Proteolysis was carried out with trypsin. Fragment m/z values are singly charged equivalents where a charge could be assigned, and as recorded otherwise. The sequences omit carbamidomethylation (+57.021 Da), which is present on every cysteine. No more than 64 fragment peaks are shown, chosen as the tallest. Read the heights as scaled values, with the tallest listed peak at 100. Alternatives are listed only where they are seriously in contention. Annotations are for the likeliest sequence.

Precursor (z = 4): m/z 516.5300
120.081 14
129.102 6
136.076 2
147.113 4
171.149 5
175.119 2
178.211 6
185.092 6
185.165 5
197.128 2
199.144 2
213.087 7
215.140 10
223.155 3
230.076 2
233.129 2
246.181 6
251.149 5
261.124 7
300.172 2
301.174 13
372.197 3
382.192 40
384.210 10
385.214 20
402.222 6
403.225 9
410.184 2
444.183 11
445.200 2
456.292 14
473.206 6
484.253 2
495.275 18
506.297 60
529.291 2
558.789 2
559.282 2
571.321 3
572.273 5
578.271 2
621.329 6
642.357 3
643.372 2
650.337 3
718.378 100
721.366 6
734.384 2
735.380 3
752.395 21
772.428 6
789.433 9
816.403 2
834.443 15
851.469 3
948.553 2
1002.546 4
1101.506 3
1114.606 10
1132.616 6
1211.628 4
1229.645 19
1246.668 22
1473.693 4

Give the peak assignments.
- y1+, 147.113
- y2+, 246.181
- y4+, 506.297
- y5+, 621.329
- y6+, 718.378
- b3+, 382.192
- b4+, 495.275
- b10+, 1132.616
- b11+, 1246.668
- y1-H2O+, 129.102
- b10-H2O+, 1114.606
- b11-NH3+, 1229.645
- int PS, 185.092
- int VP, 197.128
- int DP, 213.087
- int HI-CO, 223.155
- int PY-CO, 233.129
- int HI, 251.149
- int PY, 261.124
- int PDPY, 473.206
- int PDPYV, 572.273
- immonium Y, 136.076

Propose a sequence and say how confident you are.
IMHIPLKDPSNVPDPYVK, probability 0.99

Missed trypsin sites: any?
Missed cleavages: 1; C-terminal to K7.

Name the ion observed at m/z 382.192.
The identity of the m/z 382.192 peak is b3+: the first 3 residues (IMH), charge 1+.